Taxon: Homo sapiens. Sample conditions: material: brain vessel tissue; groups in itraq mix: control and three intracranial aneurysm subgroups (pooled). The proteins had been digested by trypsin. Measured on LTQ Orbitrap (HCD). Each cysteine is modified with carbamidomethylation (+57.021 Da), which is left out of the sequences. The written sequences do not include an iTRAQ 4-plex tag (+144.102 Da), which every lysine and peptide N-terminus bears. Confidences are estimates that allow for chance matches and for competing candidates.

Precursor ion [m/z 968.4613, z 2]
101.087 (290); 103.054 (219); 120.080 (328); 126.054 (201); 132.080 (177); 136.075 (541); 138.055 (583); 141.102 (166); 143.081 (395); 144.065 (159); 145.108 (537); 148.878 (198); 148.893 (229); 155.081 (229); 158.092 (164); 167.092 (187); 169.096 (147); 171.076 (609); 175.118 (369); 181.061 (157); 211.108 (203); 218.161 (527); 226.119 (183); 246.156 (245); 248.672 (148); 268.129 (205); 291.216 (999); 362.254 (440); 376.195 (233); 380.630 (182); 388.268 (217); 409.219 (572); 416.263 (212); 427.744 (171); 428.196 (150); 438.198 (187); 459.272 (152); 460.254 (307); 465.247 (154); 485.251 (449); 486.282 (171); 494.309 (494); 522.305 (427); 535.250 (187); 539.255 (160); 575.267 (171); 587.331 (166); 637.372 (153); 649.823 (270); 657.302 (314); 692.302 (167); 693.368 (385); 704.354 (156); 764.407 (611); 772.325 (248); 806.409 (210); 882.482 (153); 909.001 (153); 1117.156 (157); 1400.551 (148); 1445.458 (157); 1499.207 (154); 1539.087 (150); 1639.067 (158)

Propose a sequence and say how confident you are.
{"TYLGNALVCTCYGGSR": "confident"}

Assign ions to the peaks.
136.075 imm(Y) | 145.108 tag ion | 158.092 y1-NH3 | 175.118 y1 | 218.161 a1 | 246.156 b1 | 376.195 y4 | 409.219 b2 | 494.309 a3 | 522.305 b3 | 539.255 y5 | 693.368 b5 | 764.407 b6

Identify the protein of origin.
Fibronectin (FN1, P02751), residues 68 to 83.

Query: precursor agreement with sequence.
Since the calculated m/z is 968.4623, the error works out to -1.0 ppm.

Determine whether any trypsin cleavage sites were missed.
None present.